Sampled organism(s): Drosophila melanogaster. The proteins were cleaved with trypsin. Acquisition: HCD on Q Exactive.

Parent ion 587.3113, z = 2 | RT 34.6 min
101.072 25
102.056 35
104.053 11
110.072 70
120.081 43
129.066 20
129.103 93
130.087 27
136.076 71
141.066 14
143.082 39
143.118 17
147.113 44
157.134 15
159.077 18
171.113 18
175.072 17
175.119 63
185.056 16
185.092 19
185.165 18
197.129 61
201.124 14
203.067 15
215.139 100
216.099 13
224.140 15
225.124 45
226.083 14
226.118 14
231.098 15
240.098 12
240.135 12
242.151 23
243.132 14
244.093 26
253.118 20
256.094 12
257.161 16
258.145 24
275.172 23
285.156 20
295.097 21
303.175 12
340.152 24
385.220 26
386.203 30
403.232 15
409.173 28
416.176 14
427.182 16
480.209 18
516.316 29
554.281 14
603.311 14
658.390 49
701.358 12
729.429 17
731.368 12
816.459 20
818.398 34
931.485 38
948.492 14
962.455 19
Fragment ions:
147.11 y1
275.17 y2
403.23 y3
516.32 y4
658.39 y6
729.43 y7
816.46 y8
931.49 y9
243.13 b2
129.10 y1-H2O
130.09 y1-NH3
257.16 y2-H2O
258.15 y2-NH3
385.22 y3-H2O
386.20 y3-NH3
225.12 b2-H2O
340.15 b3-H2O
427.18 b4-H2O
102.06 a1
215.14 a2
101.07 imm. Q
Sequences that fit:
- ELDSAAALQQK (0.99)
Modifications: none
Elemental formula: C49H84N14O19
Explained intensity: 42%
Organism: Drosophila melanogaster
Observed mass: 1172.608 Da
Residues the ladder does not order: E1-L2